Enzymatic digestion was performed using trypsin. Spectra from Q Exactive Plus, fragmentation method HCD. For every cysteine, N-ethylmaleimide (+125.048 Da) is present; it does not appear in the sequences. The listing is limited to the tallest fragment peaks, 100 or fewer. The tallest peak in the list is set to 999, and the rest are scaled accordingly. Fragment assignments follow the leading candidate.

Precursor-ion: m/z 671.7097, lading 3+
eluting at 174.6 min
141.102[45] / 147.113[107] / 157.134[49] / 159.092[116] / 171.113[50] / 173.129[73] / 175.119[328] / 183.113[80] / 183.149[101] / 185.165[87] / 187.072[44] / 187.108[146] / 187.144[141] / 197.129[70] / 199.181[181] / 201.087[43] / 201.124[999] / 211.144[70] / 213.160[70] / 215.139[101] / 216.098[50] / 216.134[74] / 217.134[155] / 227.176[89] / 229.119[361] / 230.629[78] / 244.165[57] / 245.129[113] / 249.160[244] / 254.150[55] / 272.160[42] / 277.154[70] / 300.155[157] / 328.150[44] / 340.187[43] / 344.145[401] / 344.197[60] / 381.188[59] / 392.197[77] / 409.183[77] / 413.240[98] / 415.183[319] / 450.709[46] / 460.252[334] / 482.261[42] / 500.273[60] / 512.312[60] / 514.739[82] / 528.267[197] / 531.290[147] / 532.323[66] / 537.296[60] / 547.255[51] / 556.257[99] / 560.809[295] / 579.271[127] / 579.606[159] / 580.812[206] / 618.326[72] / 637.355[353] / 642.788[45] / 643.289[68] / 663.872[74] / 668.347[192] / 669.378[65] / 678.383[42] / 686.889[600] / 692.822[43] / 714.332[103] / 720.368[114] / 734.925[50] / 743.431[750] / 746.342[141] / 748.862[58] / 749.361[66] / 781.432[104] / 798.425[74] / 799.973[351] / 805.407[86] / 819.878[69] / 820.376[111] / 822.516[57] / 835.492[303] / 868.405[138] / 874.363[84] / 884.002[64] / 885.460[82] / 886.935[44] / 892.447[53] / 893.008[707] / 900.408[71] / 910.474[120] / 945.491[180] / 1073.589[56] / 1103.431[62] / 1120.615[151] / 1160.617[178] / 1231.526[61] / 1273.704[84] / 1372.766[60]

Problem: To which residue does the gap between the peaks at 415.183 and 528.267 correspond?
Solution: A gap of 113.084 fits leucine or isoleucine (L/I), residue mass 113.084.

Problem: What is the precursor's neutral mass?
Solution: 2012.107 Da [(m/z − 1.00728) × 3].

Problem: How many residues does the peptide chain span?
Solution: 17 residues long.

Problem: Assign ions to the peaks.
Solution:
ion	m/z
y1 +R	175.119
y4 +TQK	532.323
y5 +H	669.378
y6 +E	798.425
y7 +F	945.491
y8 +K	1073.589
y8^2	537.296
y9 +S	1160.617
y9^2	580.812
y10 +I	1273.704
y10^2	637.355
y11 +V	1372.766
y11^2	686.889
y12^2 +I	743.431
y13^2 +L	799.973
y14^2 +A	835.492
y15^2 +D	893.008
b2 +DL	229.119
b3 +D	344.145
b4 +A	415.183
b5 +L	528.267
y12-NH3^2	734.925
y15-H2O^2	884.002
b12-H2O^2	663.872
a2	201.124
a5	500.273
IV-CO internal	185.165
DA internal	187.072
LI-CO internal	199.181
IV internal	213.160
SK internal	216.134
LI internal	227.176
LDA internal	300.155
LDAL internal	413.240

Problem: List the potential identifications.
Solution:
1. DLDALIVISKFEHTQKR, probability 0.99
Likely interfering peptide: DVGHPHAWQTLGFDPLELHAEGVR, 4+, precursor 671.09. Ions: b4 409.183, y4 460.252, y5 531.290, y6 668.347, b7 714.332, y7 781.432, b8 900.408, y8 910.474, y10 1120.615